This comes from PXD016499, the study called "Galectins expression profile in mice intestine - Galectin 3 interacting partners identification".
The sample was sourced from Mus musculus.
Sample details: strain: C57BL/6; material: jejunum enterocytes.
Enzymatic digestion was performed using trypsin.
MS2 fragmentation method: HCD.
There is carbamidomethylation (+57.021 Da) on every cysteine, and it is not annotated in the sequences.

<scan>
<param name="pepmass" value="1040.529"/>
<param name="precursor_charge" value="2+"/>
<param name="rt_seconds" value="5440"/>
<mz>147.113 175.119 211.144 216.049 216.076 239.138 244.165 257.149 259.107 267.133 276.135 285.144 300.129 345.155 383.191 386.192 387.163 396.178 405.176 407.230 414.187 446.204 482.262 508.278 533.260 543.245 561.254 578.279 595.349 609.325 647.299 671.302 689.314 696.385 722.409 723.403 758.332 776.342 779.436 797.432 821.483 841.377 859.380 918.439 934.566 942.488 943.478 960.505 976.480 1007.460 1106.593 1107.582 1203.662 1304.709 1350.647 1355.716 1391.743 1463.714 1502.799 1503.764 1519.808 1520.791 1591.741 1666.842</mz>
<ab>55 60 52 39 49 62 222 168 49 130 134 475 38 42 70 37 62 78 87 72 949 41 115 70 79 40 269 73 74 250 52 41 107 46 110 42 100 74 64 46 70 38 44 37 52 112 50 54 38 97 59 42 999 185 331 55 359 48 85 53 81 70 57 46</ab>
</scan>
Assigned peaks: y11 = 1203.662; b3 = 414.187; b2 = 285.144; y13 = 1391.743; b4 = 561.254; y5 = 609.325; y2 = 244.165; y12 = 1304.709; a2 = 257.149; internal FQ = 276.135; b2-H2O = 267.133; internal PGDIV = 482.262; y6 = 722.409; b5 = 689.314; b6-H2O = 758.332; internal EFQ = 405.176; y14 = 1519.808; a4 = 533.260; b3-H2O = 396.178; b6 = 776.342; internal PGDIVI = 595.349; y3 = 407.230; y7 = 821.483; internal PGDI = 383.191; y4 = 508.278; internal EFQ-H2O = 387.163; y1 = 147.113; y8 = 934.566; b7-H2O = 859.380; b5-H2O = 671.302; b4-H2O = 543.245; a3 = 386.192
Candidate sequences:
1) (+42.01)-IEEFQSTPGDIVITTYPK (prob. 75%)
2) anything else (prob. 25%)
Neutral mass: 2079.043 Da